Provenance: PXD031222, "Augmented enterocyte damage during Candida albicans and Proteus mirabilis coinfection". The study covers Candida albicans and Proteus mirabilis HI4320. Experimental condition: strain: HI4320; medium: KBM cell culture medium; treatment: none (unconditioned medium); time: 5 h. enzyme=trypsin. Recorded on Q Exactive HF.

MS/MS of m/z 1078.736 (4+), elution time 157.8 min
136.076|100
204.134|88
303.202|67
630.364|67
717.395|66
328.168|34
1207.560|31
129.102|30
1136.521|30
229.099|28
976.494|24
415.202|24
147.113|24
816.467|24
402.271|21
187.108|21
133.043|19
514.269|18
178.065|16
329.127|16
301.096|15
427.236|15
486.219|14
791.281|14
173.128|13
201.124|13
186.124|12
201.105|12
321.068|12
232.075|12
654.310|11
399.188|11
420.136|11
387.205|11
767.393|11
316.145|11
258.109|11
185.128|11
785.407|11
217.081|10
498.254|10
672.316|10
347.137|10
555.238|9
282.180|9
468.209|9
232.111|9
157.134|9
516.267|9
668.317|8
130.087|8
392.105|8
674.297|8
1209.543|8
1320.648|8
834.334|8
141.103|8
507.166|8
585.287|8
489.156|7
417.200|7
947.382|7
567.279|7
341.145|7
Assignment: VSIDTSSIQYENDDLMRPDFNSDDYAIAC(+57.02)C(+57.02)VSPMVVGK
P(correct): 0.90
Monoisotopic mass: 4310.9116 Da | Matched intensity: 81% | Source protein: Formate acetyltransferase (pflB, B4EV98) | Protein positions: 391-428 | Neutral mass: 4310.915 Da
Peak annotations: 147.113 = y1, 204.134 = y2, 303.202 = y3, 402.271 = y4, 630.364 = y6, 717.395 = y7, 816.467 = y8, 976.494 = y9, 1136.521 = y10, 1207.560 = y11, 1320.648 = y12, 187.108 = b2, 516.267 = b5, 129.102 = y1-H2O, 130.087 = y1-NH3, 186.124 = y2-H2O, 282.180 = b3-H2O, 498.254 = b5-H2O, 585.287 = b6-H2O, 672.316 = b7-H2O, 785.407 = b8-H2O, 157.134 = int. AI-CO, 173.128 = int. SI-CO, 185.128 = int. AI, 201.105 = int. PM-CO, 201.124 = int. SI, 217.081 = int. DT, 229.099 = int. PM, 232.075 = int. AC(+57.02), 321.068 = int. C(+57.02)C(+57.02), 328.168 = int. PMV, 329.127 = int. C(+57.02)VS-H2O, 347.137 = int. C(+57.02)VS, 387.205 = int. MVVG, 392.105 = int. AC(+57.02)C(+57.02), 415.202 = int. VSPM, 417.200 = int. SIDT, 420.136 = int. C(+57.02)C(+57.02)V, 427.236 = int. PMVV, 507.166 = int. C(+57.02)C(+57.02)VS, 133.043 = immonium C(cam), 136.076 = immonium Y